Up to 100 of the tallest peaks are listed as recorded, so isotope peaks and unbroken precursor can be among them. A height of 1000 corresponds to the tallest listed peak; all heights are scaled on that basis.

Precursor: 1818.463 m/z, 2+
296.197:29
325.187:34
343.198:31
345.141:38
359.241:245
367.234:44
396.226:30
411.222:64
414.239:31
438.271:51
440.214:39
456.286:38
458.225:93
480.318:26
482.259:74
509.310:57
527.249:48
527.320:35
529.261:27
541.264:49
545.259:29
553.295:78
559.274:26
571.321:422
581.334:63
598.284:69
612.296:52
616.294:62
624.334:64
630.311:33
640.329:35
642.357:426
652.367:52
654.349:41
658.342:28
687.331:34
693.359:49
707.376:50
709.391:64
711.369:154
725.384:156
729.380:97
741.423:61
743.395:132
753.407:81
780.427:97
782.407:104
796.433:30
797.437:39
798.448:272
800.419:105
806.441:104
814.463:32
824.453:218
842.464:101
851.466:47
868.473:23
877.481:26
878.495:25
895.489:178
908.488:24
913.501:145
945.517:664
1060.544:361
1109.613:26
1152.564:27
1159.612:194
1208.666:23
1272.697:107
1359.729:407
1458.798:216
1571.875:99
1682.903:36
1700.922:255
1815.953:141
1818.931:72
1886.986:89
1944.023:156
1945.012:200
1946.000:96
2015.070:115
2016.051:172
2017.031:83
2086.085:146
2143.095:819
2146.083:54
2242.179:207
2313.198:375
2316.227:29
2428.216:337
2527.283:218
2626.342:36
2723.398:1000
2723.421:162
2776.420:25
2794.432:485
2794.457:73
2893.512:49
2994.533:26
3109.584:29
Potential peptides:
1) ALIGTADTVAPVVDAVGAAGADEIVSLVDFGVAPDALR, probability 0.99
Formula: C161H263N41O54; Calculated monoisotopic mass: 3634.9094 Da; Intensity explained: 69%; Bond coverage: 30 of 37; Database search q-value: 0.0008; Source protein: Linear gramicidin synthase subunit B (lgrB1, A0ABY3YSQ8); Observed mass: 3634.911 Da; Residues whose order the peaks leave open: A1-T5, P34-D35, A36-R38
Peak assignments: 296.20 (PVV internal) | 325.19 (GVAP internal) | 343.20 (IGTA internal) | 345.14 (GTAD internal) | 359.24 (y3) | 367.23 (VAPV internal) | 411.22 (PVVD internal) | 438.27 (b5-H2O) | 456.29 (b5) | 482.26 (PVVDA internal) | 509.31 (b6-H2O) | 527.32 (b6) | 571.32 (y5) | 581.33 (PVVDAV internal) | 624.33 (b7-H2O) | 642.36 (b7) | 725.38 (b8-H2O) | 741.42 (y7) | 743.40 (b8) | 780.43 (y8-H2O) | 798.45 (y8) | 814.46 (a9) | 824.45 (b9-H2O) | 842.46 (b9) | 895.49 (b10-H2O) | 913.50 (b10) | 945.52 (y9) | 1060.54 (y10) | 1109.61 (b12) | 1159.61 (y11) | 1272.70 (y12) | 1359.73 (y13) | 1458.80 (y14) | 1571.88 (y15) | 1682.90 (y16-H2O) | 1700.92 (y16) | 1815.95 (y17) | 1886.99 (y18) | 1944.02 (y19) | 1945.01 (y19+i) | 1946.00 (y19+2i) | 2015.07 (y20) | 2086.09 (y21) | 2143.10 (y22) | 2242.18 (y23) | 2313.20 (y24) | 2428.22 (y25) | 2527.28 (y26) | 2626.34 (y27) | 2723.42 (y28) | 2776.42 (y29-H2O) | 2794.46 (y29) | 2893.51 (y30) | 2994.53 (b32) | 3109.58 (y32)

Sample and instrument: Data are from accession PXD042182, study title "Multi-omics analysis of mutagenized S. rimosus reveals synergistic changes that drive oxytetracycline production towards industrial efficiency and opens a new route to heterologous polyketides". The biological material was derived from Streptomyces rimosus subsp. rimosus. Sample details: material: cells. Proteolysis was carried out with trypsin. The instrument was Q Exactive HF. Peaks come from MaxQuant's processed lists, in which most multiply charged fragments are given as 1+.